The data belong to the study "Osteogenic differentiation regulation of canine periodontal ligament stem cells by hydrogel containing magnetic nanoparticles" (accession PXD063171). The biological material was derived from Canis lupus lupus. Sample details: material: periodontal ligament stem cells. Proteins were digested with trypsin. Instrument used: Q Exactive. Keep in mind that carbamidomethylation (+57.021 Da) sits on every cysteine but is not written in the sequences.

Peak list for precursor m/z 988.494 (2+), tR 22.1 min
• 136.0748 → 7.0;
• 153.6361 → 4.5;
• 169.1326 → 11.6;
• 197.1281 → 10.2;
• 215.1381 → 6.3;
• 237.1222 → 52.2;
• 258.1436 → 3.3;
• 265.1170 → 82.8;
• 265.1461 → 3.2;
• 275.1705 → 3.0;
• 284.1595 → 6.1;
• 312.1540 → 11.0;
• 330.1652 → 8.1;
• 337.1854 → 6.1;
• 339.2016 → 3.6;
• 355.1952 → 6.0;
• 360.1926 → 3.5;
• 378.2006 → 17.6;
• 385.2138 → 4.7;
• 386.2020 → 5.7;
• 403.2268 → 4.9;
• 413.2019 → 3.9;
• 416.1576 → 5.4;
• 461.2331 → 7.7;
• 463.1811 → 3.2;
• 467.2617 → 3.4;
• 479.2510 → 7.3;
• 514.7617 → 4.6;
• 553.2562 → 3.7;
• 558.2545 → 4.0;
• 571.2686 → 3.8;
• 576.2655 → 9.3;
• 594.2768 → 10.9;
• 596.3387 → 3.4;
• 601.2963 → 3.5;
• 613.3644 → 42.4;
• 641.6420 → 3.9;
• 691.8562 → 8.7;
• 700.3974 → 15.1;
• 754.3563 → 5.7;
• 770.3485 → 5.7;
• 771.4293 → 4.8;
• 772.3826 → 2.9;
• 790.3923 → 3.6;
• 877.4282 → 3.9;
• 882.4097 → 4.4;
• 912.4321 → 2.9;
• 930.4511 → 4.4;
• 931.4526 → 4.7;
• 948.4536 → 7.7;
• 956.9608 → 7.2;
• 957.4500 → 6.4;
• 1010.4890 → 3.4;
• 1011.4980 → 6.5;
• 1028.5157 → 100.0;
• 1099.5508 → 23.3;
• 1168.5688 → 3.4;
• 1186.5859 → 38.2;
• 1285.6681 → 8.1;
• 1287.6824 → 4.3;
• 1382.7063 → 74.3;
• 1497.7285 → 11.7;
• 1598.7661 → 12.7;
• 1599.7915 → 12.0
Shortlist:
1) TYITDPVSAPCASPLQQK | confident
Mods: only the fixed ones | Molecular formula: C86H138N22O29S | Monoisotopic mass: 1974.9721 Da | Backbone bonds with an ion: 13 of 17 | Species: Canis lupus | Neutral mass: 1974.973 Da
Ion assignments:
mz,ion
136.0748,immonium Y
169.1326,internal-PV-CO
197.1281,internal-PV
215.1381,internal-IT
237.1222,a2
258.1436,y2-NH3
265.1170,b2
275.1705,y2
284.1595,internal-PVS
312.1540,internal-DPV
330.1652,internal-ITD
339.2016,internal-PLQ
355.1952,internal-PVSA
360.1926,b3-H2O
378.2006,b3
386.2020,y3-NH3
403.2268,y3
413.2019,internal-TDPV
416.1576,internal-SAPC
461.2331,b4-H2O
467.2617,internal-PLQQ
479.2510,b4
514.7617,y9^2
576.2655,b5-H2O
594.2768,b5
596.3387,y5-NH3
613.3644,y5
691.8562,y13^2
700.3974,y6
771.4293,y7
772.3826,b7-H2O
790.3923,b7
877.4282,b8
930.4511,b9-H2O
931.4526,y8
948.4536,b9
1011.4980,y9-NH3
1028.5157,y9
1099.5508,y10
1168.5688,y11-H2O
1186.5859,y11
1382.7063,y13
1497.7285,y14
1598.7661,y15